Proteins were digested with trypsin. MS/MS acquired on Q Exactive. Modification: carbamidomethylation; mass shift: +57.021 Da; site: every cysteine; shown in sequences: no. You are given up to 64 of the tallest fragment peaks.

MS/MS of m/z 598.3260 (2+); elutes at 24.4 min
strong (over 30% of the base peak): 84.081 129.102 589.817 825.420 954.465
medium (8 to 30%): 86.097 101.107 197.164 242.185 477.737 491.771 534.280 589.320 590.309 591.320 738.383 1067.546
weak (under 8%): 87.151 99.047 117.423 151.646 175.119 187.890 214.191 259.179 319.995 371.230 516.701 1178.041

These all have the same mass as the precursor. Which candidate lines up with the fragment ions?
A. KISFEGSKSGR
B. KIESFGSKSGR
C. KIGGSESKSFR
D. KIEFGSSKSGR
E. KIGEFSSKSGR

B - KIESFGSKSGR. b and y ions with a match: 7 for A, 10 for B, 6 for C, 8 for D and 6 for E.

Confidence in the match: near certain
Identified fragments:
- 84.081: immonium K-NH3
- 86.097: immonium L/I
- 101.107: a1
- 175.119: y1
- 214.191: a2
- 242.185: b2
- 371.230: b3
- 477.737: y9^2+
- 534.280: y10^2+
- 589.320: precursor-H2O^2+
- 589.817: precursor-NH3^2+
- 591.320: y6
- 738.383: y7
- 825.420: y8
- 954.465: y9
- 1067.546: y10